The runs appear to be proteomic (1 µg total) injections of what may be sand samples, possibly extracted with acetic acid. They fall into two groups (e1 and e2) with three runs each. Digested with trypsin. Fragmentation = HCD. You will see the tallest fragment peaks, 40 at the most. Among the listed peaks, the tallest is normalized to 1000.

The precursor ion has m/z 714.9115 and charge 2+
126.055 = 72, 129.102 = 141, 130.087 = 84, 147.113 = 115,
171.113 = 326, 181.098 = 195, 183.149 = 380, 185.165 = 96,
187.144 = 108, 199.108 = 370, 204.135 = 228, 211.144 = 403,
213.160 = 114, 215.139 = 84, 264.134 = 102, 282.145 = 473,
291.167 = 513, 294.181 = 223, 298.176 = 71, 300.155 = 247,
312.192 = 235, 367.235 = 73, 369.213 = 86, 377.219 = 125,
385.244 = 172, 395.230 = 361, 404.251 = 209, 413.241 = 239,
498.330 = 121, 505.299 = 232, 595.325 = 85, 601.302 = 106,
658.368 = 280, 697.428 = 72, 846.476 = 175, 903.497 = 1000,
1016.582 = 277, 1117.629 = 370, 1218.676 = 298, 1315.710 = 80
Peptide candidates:
  IPTTIGMPLTISGK (prob. 99%)
Mods: none
Molecular formula: C64H113N15O19S
Calculated monoisotopic mass: 1427.8058 Da
Intensity explained: 89%
Cleavages seen: 11 of 13
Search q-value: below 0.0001
Measured neutral mass: 1427.808 Da
Peak identities:
129.102 → y1-18
130.087 → y1-17
147.113 → y1
171.113 → internal IG
181.098 → internal PT-18
183.149 → a2
187.144 → internal TI-28
199.108 → internal PT
204.135 → y2
211.144 → b2
215.139 → internal TI
282.145 → internal PTT-18
291.167 → y3
294.181 → b3-18
300.155 → internal PTT
312.192 → b3
385.244 → a4
395.230 → b4-18
404.251 → y4
413.241 → b4
505.299 → y5
601.302 → internal PTTIGM
658.368 → y13(2+)
697.428 → y7-18
846.476 → y8
903.497 → y9
1016.582 → y10
1117.629 → y11
1218.676 → y12